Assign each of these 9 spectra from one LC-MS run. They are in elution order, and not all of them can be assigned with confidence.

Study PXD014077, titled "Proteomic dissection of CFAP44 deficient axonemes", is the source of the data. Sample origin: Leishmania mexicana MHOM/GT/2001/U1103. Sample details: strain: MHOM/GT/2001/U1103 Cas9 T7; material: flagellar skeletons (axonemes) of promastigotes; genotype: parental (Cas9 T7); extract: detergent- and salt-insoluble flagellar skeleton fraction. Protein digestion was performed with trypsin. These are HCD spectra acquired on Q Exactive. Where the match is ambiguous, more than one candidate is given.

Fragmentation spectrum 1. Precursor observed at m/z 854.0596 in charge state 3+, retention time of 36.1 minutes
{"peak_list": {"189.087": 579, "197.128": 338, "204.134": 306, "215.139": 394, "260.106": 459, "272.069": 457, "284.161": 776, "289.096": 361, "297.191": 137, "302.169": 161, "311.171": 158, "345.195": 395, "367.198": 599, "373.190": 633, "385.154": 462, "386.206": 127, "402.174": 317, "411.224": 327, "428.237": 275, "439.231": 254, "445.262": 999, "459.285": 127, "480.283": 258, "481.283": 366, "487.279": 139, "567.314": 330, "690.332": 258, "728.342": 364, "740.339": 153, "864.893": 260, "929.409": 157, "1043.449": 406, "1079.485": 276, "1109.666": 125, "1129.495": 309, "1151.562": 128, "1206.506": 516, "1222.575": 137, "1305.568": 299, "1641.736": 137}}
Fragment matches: 445.26 is y3 | 728.34 is y13++ | 864.89 is y16++ | 1043.45 is y19++ | 1129.50 is y21++ | 189.09 is b2 | 302.17 is b3 | 428.24 is y3-NH3 | 690.33 is y5-NH3 | 1222.58 is y11-NH3 | 284.16 is b3-H2O
Potential peptides:
* TSITANDQASDSEASSSSLFDNRR with an M+1 precursor, 90%

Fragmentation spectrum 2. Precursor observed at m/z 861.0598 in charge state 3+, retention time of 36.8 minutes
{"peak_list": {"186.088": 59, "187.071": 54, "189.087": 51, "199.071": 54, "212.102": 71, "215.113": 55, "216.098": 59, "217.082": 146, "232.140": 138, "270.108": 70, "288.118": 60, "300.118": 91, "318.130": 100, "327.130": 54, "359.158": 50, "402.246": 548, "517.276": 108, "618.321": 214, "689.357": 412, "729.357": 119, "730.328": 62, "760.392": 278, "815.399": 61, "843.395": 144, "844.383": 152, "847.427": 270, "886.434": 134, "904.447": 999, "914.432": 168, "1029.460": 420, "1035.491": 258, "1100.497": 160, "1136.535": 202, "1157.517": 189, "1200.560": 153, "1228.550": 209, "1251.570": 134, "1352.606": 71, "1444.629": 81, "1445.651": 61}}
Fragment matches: 232.14 is y2 | 402.25 is y4 | 517.28 is y5 | 618.32 is y6 | 689.36 is y7 | 760.39 is y8 | 847.43 is y9 | 904.45 is y10 | 1035.49 is y11 | 1136.54 is y12 | 1251.57 is y13 | 1352.61 is y14 | 186.09 is b2 | 843.40 is b8 | 914.43 is b9 | 1029.46 is b10 | 1100.50 is b11 | 1157.52 is b12 | 1228.55 is b13 | 1444.63 is b15 | 215.11 is y2-NH3 | 886.43 is y10-H2O | 815.40 is a8 | 1200.56 is a13 | 187.07 is internal-AD | 189.09 is internal-TD-CO | 199.07 is internal-TD-H2O | 216.10 is internal-GSA | 217.08 is internal-TD | 270.11 is internal-ATD-H2O | 288.12 is internal-ATD | 300.12 is internal-TDT-H2O | 318.13 is internal-TDT | 359.16 is internal-AATD
Potential peptides:
* ANDERSGLADAGATDTMGSAATDAVGR with an M+1 precursor, 99%

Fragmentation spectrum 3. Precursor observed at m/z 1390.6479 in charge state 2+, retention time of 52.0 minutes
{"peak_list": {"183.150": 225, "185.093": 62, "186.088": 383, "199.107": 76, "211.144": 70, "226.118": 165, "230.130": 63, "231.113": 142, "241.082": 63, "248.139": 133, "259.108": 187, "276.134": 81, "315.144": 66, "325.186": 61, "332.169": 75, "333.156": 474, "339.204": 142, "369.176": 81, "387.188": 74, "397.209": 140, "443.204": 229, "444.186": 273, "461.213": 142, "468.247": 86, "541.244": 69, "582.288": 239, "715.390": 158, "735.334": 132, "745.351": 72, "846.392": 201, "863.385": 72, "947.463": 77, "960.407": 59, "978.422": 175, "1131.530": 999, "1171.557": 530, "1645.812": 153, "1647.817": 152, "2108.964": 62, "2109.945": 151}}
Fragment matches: 397.21 is y3 | 468.25 is y4 | 582.29 is y5 | 745.35 is y6 | 846.39 is y7 | 1131.53 is y10 | 2108.96 is y20 | 276.13 is b2 | 333.16 is b3 | 461.21 is b4 | 259.11 is b2-NH3 | 315.14 is b3-H2O | 443.20 is b4-H2O | 444.19 is b4-NH3 | 541.24 is b5-NH3 | 248.14 is a2 | 183.15 is internal-PL-CO | 185.09 is internal-PS | 186.09 is internal-GQ | 199.11 is internal-PT | 211.14 is internal-PL | 226.12 is internal-QP | 339.20 is internal-QPL | 387.19 is internal-PTTS
Potential peptides:
* QFGQPLPTTSGTGNFDPSTTYNASYK with an M+1 precursor, 85%
* QFGQPLPTTSGTGN[Deamidated]FDPSTTYNASYK, 5%
The 1 Da shift has two readings: isotope or deamidation.

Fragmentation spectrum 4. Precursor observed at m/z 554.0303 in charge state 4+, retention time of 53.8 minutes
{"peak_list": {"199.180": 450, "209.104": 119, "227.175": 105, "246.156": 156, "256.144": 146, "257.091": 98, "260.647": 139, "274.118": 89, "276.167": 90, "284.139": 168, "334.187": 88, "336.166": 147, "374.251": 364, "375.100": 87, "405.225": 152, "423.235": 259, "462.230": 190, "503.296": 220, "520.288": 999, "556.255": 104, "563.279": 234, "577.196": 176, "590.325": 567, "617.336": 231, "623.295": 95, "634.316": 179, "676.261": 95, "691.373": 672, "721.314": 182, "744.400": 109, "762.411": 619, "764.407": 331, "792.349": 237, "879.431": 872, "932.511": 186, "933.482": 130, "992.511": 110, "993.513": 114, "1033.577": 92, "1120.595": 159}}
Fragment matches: 374.25 is y3 | 503.30 is y4 | 590.33 is y5 | 691.37 is y6 | 762.41 is y7 | 932.51 is y9 | 1120.60 is y11 | 274.12 is b2 | 744.40 is y7-H2O | 334.19 is internal-PVH | 405.23 is internal-PVHA
Potential peptides:
* WSMPVHAPWSTGLATSEARK with an M+1 precursor, 90%

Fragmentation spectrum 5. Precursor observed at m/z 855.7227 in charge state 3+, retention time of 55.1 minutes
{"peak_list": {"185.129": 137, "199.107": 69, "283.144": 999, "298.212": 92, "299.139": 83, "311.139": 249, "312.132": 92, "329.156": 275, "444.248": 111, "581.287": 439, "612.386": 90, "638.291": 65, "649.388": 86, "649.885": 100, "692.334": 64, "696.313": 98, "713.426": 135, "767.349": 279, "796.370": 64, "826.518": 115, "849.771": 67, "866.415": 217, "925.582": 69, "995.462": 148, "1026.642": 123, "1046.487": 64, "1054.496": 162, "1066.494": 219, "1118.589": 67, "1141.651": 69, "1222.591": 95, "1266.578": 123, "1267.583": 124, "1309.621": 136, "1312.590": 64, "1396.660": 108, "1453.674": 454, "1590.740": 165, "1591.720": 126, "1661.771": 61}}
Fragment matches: 581.29 is y4 | 696.31 is y5 | 767.35 is y6 | 866.42 is y7 | 995.46 is y8 | 1066.49 is y9 | 1222.59 is y11 | 1309.62 is y12 | 1396.66 is y13 | 1453.67 is y14 | 1590.74 is y15 | 1661.77 is y16 | 311.14 is b2 | 283.14 is a2 | 199.11 is internal-PT
Potential peptides:
* FYYGSPTSAHGSSGVAEVADC[Carbamidomethyl]FVR with an M+1 precursor, 99%

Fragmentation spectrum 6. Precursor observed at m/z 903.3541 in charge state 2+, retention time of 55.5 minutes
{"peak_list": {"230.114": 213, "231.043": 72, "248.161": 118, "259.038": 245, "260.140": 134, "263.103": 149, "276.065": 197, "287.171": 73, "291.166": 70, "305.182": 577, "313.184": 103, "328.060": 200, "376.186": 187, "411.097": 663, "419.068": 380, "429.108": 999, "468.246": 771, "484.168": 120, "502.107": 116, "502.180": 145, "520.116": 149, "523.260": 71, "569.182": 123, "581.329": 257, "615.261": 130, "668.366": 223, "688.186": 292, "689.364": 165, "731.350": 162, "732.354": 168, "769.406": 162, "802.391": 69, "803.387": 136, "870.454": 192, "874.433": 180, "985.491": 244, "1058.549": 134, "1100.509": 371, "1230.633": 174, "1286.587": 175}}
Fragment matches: 248.16 is y2 | 305.18 is y3 | 468.25 is y4 | 581.33 is y5 | 668.37 is y6 | 769.41 is y7 | 870.45 is y8 | 985.49 is y9 | 1100.51 is y10 | 1286.59 is y11 | 259.04 is b2 | 419.07 is b3 | 520.12 is b4 | 287.17 is y3-H2O | 502.11 is b4-H2O | 688.19 is b5-H2O | 231.04 is a2 | 276.07 is internal-DC[Carbamidomethyl]
Potential peptides:
* C[Pyro-carbamidomethyl]DC[Carbamidomethyl]TWDDTTSLYGTK, 75%

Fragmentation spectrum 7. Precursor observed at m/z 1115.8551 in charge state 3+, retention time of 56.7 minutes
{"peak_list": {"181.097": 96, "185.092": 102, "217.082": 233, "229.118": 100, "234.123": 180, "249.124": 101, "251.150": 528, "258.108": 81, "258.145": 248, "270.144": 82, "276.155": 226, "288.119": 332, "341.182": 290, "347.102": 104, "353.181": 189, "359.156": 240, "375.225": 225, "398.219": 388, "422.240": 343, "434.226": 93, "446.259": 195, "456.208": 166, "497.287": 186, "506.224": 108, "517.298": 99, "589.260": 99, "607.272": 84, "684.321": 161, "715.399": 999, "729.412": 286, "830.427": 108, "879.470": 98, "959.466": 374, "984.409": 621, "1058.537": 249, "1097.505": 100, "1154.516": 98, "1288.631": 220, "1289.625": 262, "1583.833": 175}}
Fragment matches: 276.16 is y2 | 375.23 is y3 | 446.26 is y4 | 517.30 is y5 | 715.40 is y7 | 830.43 is y8 | 959.47 is y9 | 1058.54 is y10 | 1288.63 is y12 | 217.08 is b2 | 288.12 is b3 | 359.16 is b4 | 506.22 is b5 | 607.27 is b6 | 258.15 is y2-H2O | 589.26 is b6-H2O | 185.09 is internal-PS | 229.12 is internal-DI | 249.12 is internal-FT | 258.11 is internal-DAA | 270.14 is internal-PTA | 341.18 is internal-PTAA | 347.10 is internal-C[Carbamidomethyl]AD | 353.18 is internal-PSPA | 422.24 is internal-PPVQ | 1289.63 is y12 isotope
Potential peptides:
* TDAAFTPSPAPPVQSEC[Carbamidomethyl]ADITEVEDPTAAVEK with an M+2 precursor, 80%
* TDAAFTPSPAPPVQ[Deamidated]SEC[Carbamidomethyl]ADITEVEDPTAAVEK with an M+1 precursor, 10%
The 1 Da shift has two readings: isotope or deamidation.

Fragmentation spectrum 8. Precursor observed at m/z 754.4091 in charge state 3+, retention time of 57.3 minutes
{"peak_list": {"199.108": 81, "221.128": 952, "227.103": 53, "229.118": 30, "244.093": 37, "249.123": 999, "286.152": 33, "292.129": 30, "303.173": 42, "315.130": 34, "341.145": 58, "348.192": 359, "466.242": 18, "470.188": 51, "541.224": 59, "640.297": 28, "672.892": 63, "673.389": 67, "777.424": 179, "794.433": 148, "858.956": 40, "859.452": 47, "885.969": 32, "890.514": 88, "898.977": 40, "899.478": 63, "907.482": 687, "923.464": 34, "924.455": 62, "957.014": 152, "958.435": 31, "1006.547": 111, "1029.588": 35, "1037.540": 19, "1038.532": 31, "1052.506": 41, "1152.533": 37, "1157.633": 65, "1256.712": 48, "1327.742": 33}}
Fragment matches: 466.24 is y3 | 777.42 is y6 | 890.51 is y7 | 672.89 is y11++ | 794.43 is y13++ | 858.96 is y14++ | 907.48 is y15++ | 957.01 is y16++ | 1006.55 is y17++ | 249.12 is b2 | 348.19 is b3 | 286.15 is y2-NH3 | 1029.59 is y8-NH3 | 1157.63 is y9-NH3 | 1256.71 is y10-NH3 | 1327.74 is y11-NH3 | 898.98 is y15-NH3++ | 221.13 is a2 | 199.11 is internal-PT | 227.10 is internal-PE | 244.09 is internal-EN | 292.13 is internal-YQ | 315.13 is internal-NEA | 341.15 is internal-PEN | 470.19 is internal-PENE | 541.22 is internal-PENEA | 640.30 is internal-PENEAV | 673.39 is y11++ isotope | 859.45 is y14++ isotope | 899.48 is y15-NH3++ isotope
Potential peptides:
* TFVVPENEAVQRLPTLYQR with an M+1 precursor, 99%

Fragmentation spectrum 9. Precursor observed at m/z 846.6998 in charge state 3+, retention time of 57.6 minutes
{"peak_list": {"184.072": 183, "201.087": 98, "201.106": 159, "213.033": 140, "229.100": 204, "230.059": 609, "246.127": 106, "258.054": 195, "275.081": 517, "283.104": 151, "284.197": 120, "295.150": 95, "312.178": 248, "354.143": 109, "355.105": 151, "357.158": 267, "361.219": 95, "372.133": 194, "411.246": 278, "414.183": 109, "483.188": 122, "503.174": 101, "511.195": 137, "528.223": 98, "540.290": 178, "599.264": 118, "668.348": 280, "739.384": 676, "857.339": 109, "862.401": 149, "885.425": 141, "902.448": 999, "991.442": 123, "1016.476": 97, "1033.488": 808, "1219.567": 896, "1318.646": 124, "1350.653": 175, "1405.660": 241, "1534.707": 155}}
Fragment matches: 312.18 is y2 | 411.25 is y3 | 540.29 is y4 | 668.35 is y5 | 739.38 is y6 | 902.45 is y7 | 1033.49 is y8 | 1219.57 is y9 | 1318.65 is y10 | 1405.66 is y11 | 1534.71 is y12 | 275.08 is b2 | 372.13 is b3 | 503.17 is b4 | 295.15 is y2-NH3 | 885.43 is y7-NH3 | 258.05 is b2-NH3 | 355.11 is b3-NH3 | 201.09 is internal-AE | 201.11 is internal-PM-CO | 229.10 is internal-PM | 357.16 is internal-PMQ | 414.18 is internal-PMQG | 528.22 is internal-PMQGN | 599.26 is internal-PMQGNA
Potential peptides:
* C[Carbamidomethyl]NPMQGNAEESVWMYAQEVHR with an M+2 precursor, 95%